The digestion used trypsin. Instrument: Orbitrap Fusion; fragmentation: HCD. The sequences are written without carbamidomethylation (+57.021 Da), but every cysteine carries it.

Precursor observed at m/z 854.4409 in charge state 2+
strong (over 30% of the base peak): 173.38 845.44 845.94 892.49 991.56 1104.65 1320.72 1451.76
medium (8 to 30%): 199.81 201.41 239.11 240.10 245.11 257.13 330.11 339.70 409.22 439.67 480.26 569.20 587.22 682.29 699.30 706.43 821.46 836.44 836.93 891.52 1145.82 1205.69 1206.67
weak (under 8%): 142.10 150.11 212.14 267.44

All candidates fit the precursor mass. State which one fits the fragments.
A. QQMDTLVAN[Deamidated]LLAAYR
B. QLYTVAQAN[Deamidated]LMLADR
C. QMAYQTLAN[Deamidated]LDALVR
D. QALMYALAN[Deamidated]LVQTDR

A, namely QQMDTLVAN[Deamidated]LLAAYR. Matched b and y ions per candidate: 11 for A, 0 for B, 0 for C and 0 for D.

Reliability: secure
Ion assignments: 239.11 [b2-H2O], 240.10 [b2-NH3], 257.13 [b2], 409.22 [y3], 480.26 [y4], 587.22 [b5-NH3], 706.43 [y6], 821.46 [y7], 845.44 [prec-H2O++], 845.94 [prec-NH3++], 892.49 [y8], 991.56 [y9], 1104.65 [y10], 1205.69 [y11], 1320.72 [y12], 1451.76 [y13]